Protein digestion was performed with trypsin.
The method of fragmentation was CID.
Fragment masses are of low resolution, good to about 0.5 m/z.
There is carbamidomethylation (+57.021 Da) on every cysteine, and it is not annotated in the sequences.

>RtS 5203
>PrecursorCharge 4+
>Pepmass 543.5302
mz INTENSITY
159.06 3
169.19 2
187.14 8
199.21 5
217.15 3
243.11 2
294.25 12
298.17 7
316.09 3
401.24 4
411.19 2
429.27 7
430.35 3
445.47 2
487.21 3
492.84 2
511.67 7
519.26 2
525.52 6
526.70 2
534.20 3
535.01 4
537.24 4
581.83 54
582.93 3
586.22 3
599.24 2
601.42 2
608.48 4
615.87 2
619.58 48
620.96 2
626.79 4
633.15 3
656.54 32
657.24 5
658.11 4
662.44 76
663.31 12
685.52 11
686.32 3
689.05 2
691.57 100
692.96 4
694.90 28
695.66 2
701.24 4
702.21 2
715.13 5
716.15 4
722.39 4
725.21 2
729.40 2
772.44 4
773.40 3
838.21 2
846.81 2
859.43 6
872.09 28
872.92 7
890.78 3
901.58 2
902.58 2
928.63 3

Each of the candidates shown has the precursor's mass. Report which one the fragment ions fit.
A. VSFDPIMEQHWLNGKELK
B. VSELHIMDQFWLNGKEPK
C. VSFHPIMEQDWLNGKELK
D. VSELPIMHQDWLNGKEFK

VSELPIMHQDWLNGKEFK, listed as D. b and y ions that find a matching peak: 6 for A, 9 for B, 8 for C and 18 for D.

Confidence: confident
Fragment ions: 294.25 y2, 608.48 y5, 722.39 y6, 872.09 y14++, 581.83 y14+++, 928.63 y15++, 619.58 y15+++, 662.44 y16+++, 691.57 y17+++, 187.14 b2, 316.09 b3, 429.27 b4, 656.54 y16-H2O+++, 685.52 y17-H2O+++, 169.19 b2-H2O, 298.17 b3-H2O